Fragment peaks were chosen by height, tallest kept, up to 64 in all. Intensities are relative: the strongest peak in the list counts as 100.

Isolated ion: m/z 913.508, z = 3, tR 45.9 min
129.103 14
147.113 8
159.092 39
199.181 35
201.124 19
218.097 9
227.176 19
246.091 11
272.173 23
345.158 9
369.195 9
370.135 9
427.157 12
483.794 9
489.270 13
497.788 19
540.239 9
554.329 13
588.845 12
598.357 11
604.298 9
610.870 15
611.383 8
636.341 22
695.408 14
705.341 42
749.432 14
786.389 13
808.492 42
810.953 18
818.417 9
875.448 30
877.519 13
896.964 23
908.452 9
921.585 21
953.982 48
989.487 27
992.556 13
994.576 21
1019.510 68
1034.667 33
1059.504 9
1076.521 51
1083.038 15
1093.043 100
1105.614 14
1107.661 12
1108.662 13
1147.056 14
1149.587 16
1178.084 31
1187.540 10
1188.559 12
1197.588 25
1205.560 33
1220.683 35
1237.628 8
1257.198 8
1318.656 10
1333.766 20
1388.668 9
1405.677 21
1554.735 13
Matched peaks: 147.113: y1 +K, 489.270: y4 +ENV, 604.298: y5 +D, 705.341: y6 +T, 818.417: y7 +I, 875.448: y8 +G, 989.487: y9 +N, 1076.521: y10 +S, 1205.560: y11 +E, 1318.656: y12 +L, 1405.677: y13 +S, 227.176: b2 +LL, 808.492: b7, 921.585: b8 +I, 1034.667: b9 +I, 610.870: b10++ +W, 129.103: y1-H2O, 1059.504: y10-NH3, 1187.540: y11-H2O, 1188.559: y11-NH3, 1388.668: y13-NH3, 199.181: a2, 695.408: int. PIKENI, 159.092: Imm-W
Top candidate: LLPIKENIIWLSLESNGITDENVK [0.99]
Formula: C124H204N30O39; Monoisotopic mass: 2737.4902 Da; Matched intensity: 41%; Bond coverage: 16 of 23; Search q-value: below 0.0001; From protein: Cytochrome c domain-containing protein (Celly_0450, F0R9G3); Organism: Cellulophaga lytica; Neutral mass: 2737.502 Da; Order taken from the database: P3-N7, E21-V23

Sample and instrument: Species listed for the study: Cellulophaga lytica and Pseudosulfitobacter pseudonitzschiae. Experimental condition: material: cells from agar colonies; medium: RMAR agar (1.2% agar). Peptides were produced with trypsin as the protease. Acquired on Orbitrap Exploris 480 with HCD.